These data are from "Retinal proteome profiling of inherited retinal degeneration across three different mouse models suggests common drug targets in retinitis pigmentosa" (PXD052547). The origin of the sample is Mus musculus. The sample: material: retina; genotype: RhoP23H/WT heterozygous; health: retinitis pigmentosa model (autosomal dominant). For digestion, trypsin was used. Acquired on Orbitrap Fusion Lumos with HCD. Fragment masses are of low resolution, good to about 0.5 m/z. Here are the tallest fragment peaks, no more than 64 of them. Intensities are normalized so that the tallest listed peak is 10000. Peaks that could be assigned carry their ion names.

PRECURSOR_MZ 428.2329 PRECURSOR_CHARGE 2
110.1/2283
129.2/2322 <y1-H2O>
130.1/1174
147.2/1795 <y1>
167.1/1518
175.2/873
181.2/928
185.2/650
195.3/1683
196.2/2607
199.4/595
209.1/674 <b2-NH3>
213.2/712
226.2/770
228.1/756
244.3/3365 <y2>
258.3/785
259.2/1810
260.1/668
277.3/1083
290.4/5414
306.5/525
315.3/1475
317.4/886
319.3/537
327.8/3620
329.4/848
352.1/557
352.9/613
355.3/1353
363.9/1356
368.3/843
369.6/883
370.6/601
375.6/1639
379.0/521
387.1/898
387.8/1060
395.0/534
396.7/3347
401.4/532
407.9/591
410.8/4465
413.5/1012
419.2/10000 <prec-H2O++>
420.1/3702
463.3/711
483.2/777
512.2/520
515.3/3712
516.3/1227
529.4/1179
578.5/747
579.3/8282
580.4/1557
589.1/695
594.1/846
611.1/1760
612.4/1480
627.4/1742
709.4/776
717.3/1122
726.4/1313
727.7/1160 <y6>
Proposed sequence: QPEKEPK
Conf.: 60%
Lower-ranked matches: KDVHMPK picked at isotope +1 (confidence 15%)
The fragments do not clearly separate these candidates.
Measured neutral mass: 854.451 Da